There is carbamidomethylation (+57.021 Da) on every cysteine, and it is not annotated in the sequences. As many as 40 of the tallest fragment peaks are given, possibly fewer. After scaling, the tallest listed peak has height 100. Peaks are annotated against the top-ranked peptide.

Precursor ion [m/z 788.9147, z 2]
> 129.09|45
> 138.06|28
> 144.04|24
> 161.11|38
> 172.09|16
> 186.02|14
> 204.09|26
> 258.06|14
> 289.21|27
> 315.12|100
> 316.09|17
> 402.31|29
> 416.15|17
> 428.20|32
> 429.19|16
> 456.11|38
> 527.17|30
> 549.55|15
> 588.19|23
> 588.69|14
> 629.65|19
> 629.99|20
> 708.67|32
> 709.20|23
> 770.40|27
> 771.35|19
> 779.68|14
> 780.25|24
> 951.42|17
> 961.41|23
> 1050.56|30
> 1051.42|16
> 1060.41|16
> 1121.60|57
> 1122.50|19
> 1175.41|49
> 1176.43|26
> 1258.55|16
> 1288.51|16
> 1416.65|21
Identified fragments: none
Rank 1: no peptide assigned
Neutral mass: 1575.815 Da

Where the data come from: Organism(s): Homo sapiens. Conditions of this sample: material: cervical cytology cells (ThinPrep liquid-based sample); method: Orbitrap Fusion Lumos, DDA. Proteolytic enzyme: trypsin. Fragment m/z values are accurate only to about 0.5.